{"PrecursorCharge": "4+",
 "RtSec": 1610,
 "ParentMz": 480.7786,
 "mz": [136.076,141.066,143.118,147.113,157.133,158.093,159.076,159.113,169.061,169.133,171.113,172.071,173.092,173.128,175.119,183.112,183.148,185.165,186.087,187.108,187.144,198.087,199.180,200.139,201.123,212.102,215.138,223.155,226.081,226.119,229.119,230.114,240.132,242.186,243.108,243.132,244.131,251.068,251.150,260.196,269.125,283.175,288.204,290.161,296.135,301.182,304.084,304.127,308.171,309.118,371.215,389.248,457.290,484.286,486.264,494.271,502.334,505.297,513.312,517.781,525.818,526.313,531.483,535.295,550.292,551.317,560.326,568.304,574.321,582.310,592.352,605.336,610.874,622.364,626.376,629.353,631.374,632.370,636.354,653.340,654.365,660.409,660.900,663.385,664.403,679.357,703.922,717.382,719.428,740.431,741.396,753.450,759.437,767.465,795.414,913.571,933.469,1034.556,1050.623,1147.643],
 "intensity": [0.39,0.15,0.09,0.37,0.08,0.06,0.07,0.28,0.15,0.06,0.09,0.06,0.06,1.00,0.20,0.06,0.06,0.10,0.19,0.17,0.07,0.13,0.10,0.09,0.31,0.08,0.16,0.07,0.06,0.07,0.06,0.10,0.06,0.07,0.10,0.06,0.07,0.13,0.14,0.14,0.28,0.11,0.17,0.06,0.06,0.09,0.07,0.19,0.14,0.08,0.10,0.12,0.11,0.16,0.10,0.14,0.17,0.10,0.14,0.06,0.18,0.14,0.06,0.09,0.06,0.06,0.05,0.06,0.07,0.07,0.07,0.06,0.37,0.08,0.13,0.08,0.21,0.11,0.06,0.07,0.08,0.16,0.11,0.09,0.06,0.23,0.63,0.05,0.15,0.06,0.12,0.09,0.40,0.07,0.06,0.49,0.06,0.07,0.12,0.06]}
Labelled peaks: 703.922 [y13^2], 913.571 [y8], 147.113 [y1], 610.874 [y11^2], 186.087 [b2], 525.818 [y9^2], 660.409 [y12^2], 169.061 [b2-17], 308.171 [int(GIH)], 260.196 [y2], 1050.623 [y9], 457.290 [y8^2], 243.108 [b3], 230.114 [int(GAT)], 753.450 [y14^2], 212.102 [int(GAT-18)], 226.119 [int(SVG-18)], 187.144 [y3^2], 242.186 [y2-18], 244.131 [int(SVG)], 296.135 [b4-18], 158.093 [a2], 226.081 [b3-17]
Putative peptide: ANGATVSVGIHPSKVEIIK
Match confidence: high, 99%
Elemental formula: C85H146N24O26
Theoretical neutral mass: 1919.0840 Da
Mass error: +0.7 ppm
Bonds covered: 11 of 18
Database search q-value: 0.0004
Protein: KOW domain-containing protein (pdam_00007177, A0A3M6USA5)
Observed mass: 1919.085 Da

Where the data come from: The sample originates from Pocillopora acuta. The sample: material: whole larvae (pool of 10); time: planula larva. Cleaved with trypsin. Instrument: Q Exactive HF, HCD.